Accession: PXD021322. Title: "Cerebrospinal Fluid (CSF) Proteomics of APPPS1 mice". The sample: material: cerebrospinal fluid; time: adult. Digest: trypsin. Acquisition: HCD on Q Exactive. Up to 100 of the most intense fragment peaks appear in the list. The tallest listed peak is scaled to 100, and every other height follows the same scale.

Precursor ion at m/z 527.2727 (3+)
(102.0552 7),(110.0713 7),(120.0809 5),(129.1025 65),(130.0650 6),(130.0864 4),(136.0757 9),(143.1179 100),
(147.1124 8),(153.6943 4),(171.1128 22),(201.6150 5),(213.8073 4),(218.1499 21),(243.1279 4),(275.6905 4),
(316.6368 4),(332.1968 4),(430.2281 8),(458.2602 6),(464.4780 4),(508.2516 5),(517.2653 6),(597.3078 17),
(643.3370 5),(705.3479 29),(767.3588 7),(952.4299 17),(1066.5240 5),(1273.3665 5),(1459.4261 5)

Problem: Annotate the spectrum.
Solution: 102.06 immonium E, 129.10 y1-18, 130.09 y1-17, 136.08 immonium Y, 143.12 a2, 147.11 y1, 171.11 b2, 218.15 y2, 430.23 y4, 458.26 internal SEKL, 517.27 y5, 597.31 y11^2, 705.35 y13^2, 767.36 y7, 952.43 y9

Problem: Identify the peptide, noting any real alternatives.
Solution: AVSEKLGQYSSPDAK
Assignment confidence: confident, 99%